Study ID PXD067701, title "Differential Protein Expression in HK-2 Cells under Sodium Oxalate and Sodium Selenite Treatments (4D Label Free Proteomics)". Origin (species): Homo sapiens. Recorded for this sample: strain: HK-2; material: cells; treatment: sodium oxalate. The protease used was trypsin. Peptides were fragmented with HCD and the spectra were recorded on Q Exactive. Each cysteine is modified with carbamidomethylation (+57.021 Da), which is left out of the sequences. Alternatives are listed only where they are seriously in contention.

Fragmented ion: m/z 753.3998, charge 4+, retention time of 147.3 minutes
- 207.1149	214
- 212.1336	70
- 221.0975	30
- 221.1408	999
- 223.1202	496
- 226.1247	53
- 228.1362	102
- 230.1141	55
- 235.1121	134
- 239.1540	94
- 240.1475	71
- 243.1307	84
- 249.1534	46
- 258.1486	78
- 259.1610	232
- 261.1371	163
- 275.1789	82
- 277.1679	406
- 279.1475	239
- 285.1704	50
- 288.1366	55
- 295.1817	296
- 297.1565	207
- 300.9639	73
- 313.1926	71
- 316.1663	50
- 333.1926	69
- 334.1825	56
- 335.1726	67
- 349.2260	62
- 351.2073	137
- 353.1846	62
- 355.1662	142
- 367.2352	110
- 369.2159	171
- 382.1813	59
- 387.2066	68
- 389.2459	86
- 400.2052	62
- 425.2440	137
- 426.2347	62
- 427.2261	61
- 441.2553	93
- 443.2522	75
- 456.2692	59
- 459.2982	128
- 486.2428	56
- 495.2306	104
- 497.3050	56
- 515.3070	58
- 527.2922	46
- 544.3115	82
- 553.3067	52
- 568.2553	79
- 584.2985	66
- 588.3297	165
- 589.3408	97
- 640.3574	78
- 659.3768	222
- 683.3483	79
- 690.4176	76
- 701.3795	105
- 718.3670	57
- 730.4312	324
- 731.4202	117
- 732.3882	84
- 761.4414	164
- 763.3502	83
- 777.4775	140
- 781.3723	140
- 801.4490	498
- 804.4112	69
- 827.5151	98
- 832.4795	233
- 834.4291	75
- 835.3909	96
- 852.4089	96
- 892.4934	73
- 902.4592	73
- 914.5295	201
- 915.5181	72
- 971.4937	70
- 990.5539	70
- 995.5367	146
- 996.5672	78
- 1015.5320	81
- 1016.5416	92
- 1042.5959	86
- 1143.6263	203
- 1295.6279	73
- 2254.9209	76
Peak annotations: 207.1149: a2; 235.1121: b2; 258.1486: y2-17; 297.1565: internal APGA; 355.1662: internal PGAE; 382.1813: b3; 459.2982: y4; 568.2553: b4; 588.3297: y5; 659.3768: y6; 763.3502: b6-18; 781.3723: b6; 801.4490: y8; 835.3909: b7-17; 852.4089: b7; 914.5295: y9; 1042.5959: y10; 1143.6263: y11
Peptide call: SFFWNVAPGAESAVASFVTQLAAAEALQK (confidence 90%)
Formula: C139H208N34O41; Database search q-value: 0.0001; Protein match: Nicastrin (NCSTN, Q92542); Position in protein: 286-314; Protein's organism: Homo sapiens; Precursor neutral mass: 3009.570 Da